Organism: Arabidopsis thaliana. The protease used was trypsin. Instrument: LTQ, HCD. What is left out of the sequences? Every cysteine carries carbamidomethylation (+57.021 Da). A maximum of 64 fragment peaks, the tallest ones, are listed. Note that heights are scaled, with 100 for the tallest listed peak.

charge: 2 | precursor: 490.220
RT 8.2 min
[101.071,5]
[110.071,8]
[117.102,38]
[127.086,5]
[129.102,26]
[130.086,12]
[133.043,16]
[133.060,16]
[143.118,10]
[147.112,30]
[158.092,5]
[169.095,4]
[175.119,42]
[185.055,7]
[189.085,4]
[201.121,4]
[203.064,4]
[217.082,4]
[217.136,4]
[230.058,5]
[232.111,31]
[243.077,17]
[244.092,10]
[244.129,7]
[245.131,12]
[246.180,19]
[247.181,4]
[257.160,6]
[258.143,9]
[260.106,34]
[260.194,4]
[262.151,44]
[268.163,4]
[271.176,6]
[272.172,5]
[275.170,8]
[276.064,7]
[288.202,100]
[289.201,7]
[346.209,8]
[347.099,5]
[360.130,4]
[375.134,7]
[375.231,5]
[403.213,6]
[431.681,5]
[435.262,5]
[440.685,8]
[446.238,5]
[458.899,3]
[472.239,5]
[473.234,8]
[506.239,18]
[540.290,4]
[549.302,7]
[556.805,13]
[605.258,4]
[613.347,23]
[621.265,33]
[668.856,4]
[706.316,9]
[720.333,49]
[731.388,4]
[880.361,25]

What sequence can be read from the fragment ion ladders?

The precursor at m/z 490.220 with charge 2+ has a neutral mass of 978.425 Da.

Series: y; read from: C-terminus; start: water plus a proton (19.018):
y1 147.112: +128.094 = K
y2 275.170: +128.058 = Q
y3 346.209: +71.039 = A
y4 506.239: +160.030 = C(+57.02)
y5 621.265: +115.026 = D
y6 720.333: +99.068 = V
y7 880.361: +160.028 = C(+57.02)
Spacing between the final y ion and MH+: 99.07 = V

VCVDCAQK is the matched peptide, and its calculated mass is 978.426 Da.

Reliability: 0.99
Ion assignments:
ion	m/z
Imm-Q	101.071
y1-18	129.102
y1-17	130.086
Imm-C(cam)	133.043
y1	147.112
a2	232.111
y2-18	257.160
y2-17	258.143
b2	260.106
y2	275.170
y3	346.209
internal-DCA	347.099
internal-CAQ	360.130
internal-CVD	375.134
y7-18^2	431.681
y7^2	440.685
y4	506.239
y5	621.265
y6	720.333
y7	880.361